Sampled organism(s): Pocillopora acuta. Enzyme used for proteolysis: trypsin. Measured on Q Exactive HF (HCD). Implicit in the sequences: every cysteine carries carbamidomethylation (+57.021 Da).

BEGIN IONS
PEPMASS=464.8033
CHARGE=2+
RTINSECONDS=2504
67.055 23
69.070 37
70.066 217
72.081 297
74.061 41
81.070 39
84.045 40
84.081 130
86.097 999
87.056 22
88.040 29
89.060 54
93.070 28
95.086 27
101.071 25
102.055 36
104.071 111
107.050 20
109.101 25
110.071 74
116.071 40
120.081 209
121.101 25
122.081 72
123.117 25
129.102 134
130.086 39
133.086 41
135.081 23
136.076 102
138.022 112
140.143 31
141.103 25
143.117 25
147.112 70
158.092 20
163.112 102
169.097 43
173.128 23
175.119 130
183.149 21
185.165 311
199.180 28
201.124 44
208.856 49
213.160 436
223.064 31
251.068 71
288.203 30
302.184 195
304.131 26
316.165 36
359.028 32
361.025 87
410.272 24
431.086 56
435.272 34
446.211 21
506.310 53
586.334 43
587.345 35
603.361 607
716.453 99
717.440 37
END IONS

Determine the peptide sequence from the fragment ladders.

The precursor at m/z 464.8033 with charge 2+ has a neutral mass of 927.592 Da.

The y series goes from the C-terminus, and its starting value is water plus a proton (19.018):
y1 175.119: +156.101 = R
y2 288.203: +113.084 = L/I
y3 435.272: +147.069 = F
y4 506.310: +71.038 = A
y5 603.361: +97.051 = P
Subtracting the last y ion from MH+: 325.24 = an open gap

These steps get as far as (325.24 Da)PAFLR, leaving the gaps open. Each L may be isoleucine.

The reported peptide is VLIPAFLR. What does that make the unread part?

325.24: VLI, 325.237 by calculation
The peptide's calculated mass is 927.591 Da.

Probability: 99%
Marked peaks: {"175.119": "y1", "288.203": "y2", "435.272": "y3", "506.310": "y4", "603.361": "y5", "302.184": "y5++", "213.160": "b2", "158.092": "y1-NH3", "586.334": "y5-NH3", "185.165": "a2", "141.103": "internal PA-CO", "169.097": "internal PA", "316.165": "internal PAF", "70.066": "P immonium", "72.081": "V immonium", "86.097": "L/I immonium", "120.081": "F immonium"}